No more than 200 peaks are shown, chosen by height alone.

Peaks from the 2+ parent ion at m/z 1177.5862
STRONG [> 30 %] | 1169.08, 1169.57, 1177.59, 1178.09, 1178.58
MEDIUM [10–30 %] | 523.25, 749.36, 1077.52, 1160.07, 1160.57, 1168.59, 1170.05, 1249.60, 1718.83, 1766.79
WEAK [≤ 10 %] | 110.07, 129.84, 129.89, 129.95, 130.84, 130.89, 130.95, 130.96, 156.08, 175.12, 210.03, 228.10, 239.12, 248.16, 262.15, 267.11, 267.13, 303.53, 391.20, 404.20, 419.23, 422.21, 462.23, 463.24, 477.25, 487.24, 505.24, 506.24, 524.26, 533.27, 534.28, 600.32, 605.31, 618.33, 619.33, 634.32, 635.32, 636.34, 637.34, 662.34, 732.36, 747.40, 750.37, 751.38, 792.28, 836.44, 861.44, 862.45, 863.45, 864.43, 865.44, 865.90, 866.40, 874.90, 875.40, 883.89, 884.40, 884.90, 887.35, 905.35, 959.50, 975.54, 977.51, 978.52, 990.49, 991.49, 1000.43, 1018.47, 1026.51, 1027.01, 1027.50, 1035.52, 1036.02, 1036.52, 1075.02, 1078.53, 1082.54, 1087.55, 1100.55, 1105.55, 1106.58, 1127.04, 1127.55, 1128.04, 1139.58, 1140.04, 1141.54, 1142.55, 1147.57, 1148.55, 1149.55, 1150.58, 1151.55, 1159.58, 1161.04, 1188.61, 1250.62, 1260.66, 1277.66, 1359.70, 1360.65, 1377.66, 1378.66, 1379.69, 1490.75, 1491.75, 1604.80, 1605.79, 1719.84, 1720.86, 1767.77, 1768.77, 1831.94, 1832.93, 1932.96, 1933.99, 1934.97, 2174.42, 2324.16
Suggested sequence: [Acetyl]-LEHTINNLQTASENLTAAESR [highly likely, 90%]
Elemental formula: C97H160N30O38
Precursor mass error: +2.9 ppm
Intensity explained: 64%
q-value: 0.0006
Protein match: Flagellin (KB449_35815, A0ABT6TU15)
Peak labels: prec++ iso1 at 1178.09; prec++ at 1177.59; prec-NH3++ at 1169.08; prec-NH3++ iso1 at 1169.57; prec-H2O++ at 1168.59; y12+ at 1249.60; y10+ at 1077.52; b4+ at 523.25; y16+ at 1718.83; y19++ iso1 at 1036.02; b4-H2O+ at 505.24; y13+ at 1377.66; y2+ at 262.15; y16+ iso1 at 1719.84; y19++ at 1035.52; y6+ at 634.32; b5-H2O+ at 618.33; y11+ at 1148.55; b8+ at 977.51; y4+ at 462.23; y13+ iso1 at 1378.66; b3+ at 422.21; b7+ at 864.43; y5+ at 533.27; y11+ iso1 at 1149.55; b9+ at 1105.55; immonium H at 110.07; y8+ at 861.44; y1+ at 175.12; y3+ at 391.20; y15+ at 1604.80; y19++ iso2 at 1036.52; y10+ iso1 at 1078.53; b5+ at 636.34; y17+ at 1831.94; y14+ at 1490.75; y9+ at 990.49; y14+ iso1 at 1491.75; b8+ iso1 at 978.52; y18+ at 1932.96; y19-NH3++ at 1027.01; y7+ at 747.40; b8-H2O+ at 959.50; y17+ iso1 at 1832.93; b3-H2O+ at 404.20; b5-H2O+ iso1 at 619.33; b2-H2O+ at 267.13; y13-NH3+ at 1360.65; b10-H2O+ at 1188.61; b6-H2O+ at 732.36; internal HT at 239.12; b11+ at 1277.66; y19-H2O++ at 1026.51; y4+ iso1 at 463.24; y9+ iso1 at 991.49; b7+ iso1 at 865.44; internal EH at 267.11; b5+ iso1 at 637.34; b9-H2O+ at 1087.55; b4-H2O+ iso1 at 506.24; y6+ iso1 at 635.32; y5+ iso1 at 534.28; a7+ at 836.44

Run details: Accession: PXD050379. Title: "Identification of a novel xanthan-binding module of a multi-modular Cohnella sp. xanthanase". The sample was sourced from Cohnella sp. Sample conditions: strain: 56 VKM B-36720; genome: JAZDQE000000000; material: culture supernatant (secretome); extract: in-gel tryptic digest. The sample was digested using trypsin. Mass spectrometer: Q Exactive HF. Fragmentation method: HCD.